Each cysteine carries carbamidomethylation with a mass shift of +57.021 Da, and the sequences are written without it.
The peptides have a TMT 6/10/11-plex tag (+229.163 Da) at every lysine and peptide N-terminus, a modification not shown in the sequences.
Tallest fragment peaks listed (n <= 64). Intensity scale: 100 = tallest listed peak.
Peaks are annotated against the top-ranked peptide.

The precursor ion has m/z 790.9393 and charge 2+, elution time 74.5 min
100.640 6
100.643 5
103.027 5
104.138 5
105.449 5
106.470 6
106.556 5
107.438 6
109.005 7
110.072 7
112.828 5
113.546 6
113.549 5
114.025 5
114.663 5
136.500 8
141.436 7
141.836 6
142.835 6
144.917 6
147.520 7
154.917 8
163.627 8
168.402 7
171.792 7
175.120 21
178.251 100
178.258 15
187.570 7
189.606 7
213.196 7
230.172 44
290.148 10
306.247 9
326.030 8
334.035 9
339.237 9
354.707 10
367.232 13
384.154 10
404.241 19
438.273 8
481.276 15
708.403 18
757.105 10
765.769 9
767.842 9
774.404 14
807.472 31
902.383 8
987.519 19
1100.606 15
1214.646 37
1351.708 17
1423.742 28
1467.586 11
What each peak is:
110.072,imm. H
175.120,y1
230.172,intact tag
290.148,y2
339.237,a1
367.232,b1
404.241,b5++
481.276,b2
708.403,b4
774.404,y6
807.472,b5
987.519,y8
1100.606,y9
1214.646,y10
Peptide: HNLNVILEEDR
Conf.: near certain
Modified residues: only the fixed ones; Chemical formula: C65[13C]4H114N19[15N]O22; Monoisotopic mass: 1579.8521 Da; Precursor error: +7.5 ppm; Intensity explained: 39%; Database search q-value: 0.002; From protein: Arylsulfotransferase (Dhaf_0171, B8FZF6); Location: 534-544; Protein's organism: Desulfitobacterium hafniense; Measured neutral mass: 1579.864 Da

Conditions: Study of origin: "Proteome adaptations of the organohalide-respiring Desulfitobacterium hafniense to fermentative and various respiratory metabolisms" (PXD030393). Sample: Desulfitobacterium hafniense DCB-2. The sample: strain: DCB-2; material: cells; extract: OFF-Gel peptide fraction; fraction: 03. Protein digestion was performed with trypsin. How were the spectra acquired? On Orbitrap Fusion Lumos, using HCD.